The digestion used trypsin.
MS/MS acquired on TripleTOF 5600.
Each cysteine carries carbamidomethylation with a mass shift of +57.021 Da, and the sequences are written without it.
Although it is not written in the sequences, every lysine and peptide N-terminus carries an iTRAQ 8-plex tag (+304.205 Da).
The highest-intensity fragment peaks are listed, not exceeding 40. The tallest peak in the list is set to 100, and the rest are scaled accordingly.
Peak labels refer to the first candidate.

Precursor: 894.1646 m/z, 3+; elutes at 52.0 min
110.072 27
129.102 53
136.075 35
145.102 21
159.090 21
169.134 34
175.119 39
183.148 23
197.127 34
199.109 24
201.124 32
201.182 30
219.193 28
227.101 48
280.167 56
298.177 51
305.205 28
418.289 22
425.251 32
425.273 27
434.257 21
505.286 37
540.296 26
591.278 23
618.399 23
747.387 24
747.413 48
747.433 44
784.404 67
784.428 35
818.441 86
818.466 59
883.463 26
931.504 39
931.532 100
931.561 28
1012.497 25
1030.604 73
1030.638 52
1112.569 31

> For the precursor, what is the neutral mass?
The neutral mass is 2679.472 Da, from (m/z − 1.00728) × 3.

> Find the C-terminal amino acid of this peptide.
Residue: arginine (R).

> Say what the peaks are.
y1 (175.119) | y3 (425.251) | y4 (540.296) | y6 (784.404) | y7 (883.463) | y8 (1012.497) | b1 (434.257) | b2 (505.286) | b4 (747.413) | b5 (818.466) | b6 (931.532) | b7 (1030.604) | int PVT (298.177) | immonium H (110.072)

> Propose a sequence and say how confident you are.
EALEALVPVTIEVEVPFDLHR
How sure: 0.99

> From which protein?
Vigilin (HDLBP, A0ABI7XHM9), residues 965 to 985.

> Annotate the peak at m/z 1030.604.
The m/z 1030.604 peak is b7, meaning the first 7 residues (EALEALV), charge 1+.

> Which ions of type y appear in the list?
y1, y3, y4, y6, y7 and y8.

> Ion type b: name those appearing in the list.
b1, b2, b4, b5, b6 and b7.